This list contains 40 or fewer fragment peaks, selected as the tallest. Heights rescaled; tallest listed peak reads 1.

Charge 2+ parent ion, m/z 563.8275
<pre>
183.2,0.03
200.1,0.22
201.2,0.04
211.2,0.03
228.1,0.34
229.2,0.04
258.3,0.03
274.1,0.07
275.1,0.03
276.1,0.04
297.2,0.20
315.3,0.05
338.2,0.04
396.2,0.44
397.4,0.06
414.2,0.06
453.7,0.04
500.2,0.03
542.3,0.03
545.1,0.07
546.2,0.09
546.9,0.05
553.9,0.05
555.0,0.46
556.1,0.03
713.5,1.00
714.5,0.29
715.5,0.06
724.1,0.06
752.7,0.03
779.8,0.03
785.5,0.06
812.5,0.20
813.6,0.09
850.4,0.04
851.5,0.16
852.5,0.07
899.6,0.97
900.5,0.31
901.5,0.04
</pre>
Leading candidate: NLSVPQLVEK
Confidence in the match: very strong, 99%
Mods: none
Error: +1.0 ppm
Intensity explained: 83%
Bonds covered: 4 of 9
Protein match: Phosphoenolpyruvate carboxykinase (ATP) (pckA, A0A7V9Z4I8)
Fragment assignments: {"200.1": "a2", "211.2": "b2-NH3", "228.1": "b2", "276.1": "y2", "297.2": "b3-H2O", "315.3": "b3", "396.2": "b4-H2O", "397.4": "b4-H2O 13C", "414.2": "b4", "555.0": "p-H2O(2+)", "713.5": "y6", "714.5": "y6 13C", "812.5": "y7", "813.6": "y7 13C", "851.5": "b8", "852.5": "b8 13C", "899.6": "y8", "900.5": "y8 13C"}

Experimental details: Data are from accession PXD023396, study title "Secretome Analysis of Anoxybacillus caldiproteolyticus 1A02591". Material from Thermaerobacillus caldiproteolyticus was analysed. The protease here was trypsin. For these measurements the instrument was LTQ Orbitrap Elite and fragmentation was done by CID. MS2 resolution: low (0.5 m/z tolerance).